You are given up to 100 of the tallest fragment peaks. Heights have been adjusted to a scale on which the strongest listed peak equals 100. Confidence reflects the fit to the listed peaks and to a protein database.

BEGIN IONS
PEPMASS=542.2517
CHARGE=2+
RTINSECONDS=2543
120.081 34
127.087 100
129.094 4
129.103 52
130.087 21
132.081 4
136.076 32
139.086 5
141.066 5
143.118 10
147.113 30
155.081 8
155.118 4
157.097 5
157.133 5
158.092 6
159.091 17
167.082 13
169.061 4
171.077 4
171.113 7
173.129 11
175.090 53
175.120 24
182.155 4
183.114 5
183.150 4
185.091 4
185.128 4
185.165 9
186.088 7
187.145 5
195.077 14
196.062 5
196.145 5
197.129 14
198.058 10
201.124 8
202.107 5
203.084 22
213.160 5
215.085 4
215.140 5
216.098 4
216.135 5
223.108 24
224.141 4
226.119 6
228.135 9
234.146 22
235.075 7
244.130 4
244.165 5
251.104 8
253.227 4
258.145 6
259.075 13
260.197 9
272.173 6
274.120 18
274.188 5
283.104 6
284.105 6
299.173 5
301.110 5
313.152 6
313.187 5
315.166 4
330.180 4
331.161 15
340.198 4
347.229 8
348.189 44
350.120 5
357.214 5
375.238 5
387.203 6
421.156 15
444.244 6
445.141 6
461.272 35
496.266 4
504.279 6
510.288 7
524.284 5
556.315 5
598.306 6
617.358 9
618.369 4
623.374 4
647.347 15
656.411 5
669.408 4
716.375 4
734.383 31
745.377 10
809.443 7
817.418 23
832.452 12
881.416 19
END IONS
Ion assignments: 129.10 [y1-H2O], 130.09 [y1-NH3], 147.11 [y1], 159.09 [immonium W], 175.09 [a2], 203.08 [b2], 216.14 [y2-H2O], 234.15 [y2], 315.17 [int. INS], 330.18 [y3-H2O], 331.16 [y3-NH3], 348.19 [y3], 350.12 [b3], 387.20 [int. SWI], 421.16 [int. M(ox)SW], 444.24 [y4-NH3], 461.27 [y4], 647.35 [y5], 716.38 [y6-H2O], 734.38 [y6], 817.42 [y7-CH4SO], 881.42 [y7]
Best hit: AMM(ox)SWINSK [almost certain, 99%]
PTMs: oxidation on M3; Formula: C46H74N12O14S2; Monoisotopic mass: 1082.4889 Da; Cleavages seen: 7 of 8; Stretches of unproven order: A1-M2

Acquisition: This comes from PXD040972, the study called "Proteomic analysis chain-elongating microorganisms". Sample details: organism: Clostridium kluyveri-dominated enrichment culture; material: cell pellet; medium: mineral medium. The peptides come from proteins digested with trypsin. The instrument in this experiment was Q Exactive; ions were fragmented by HCD.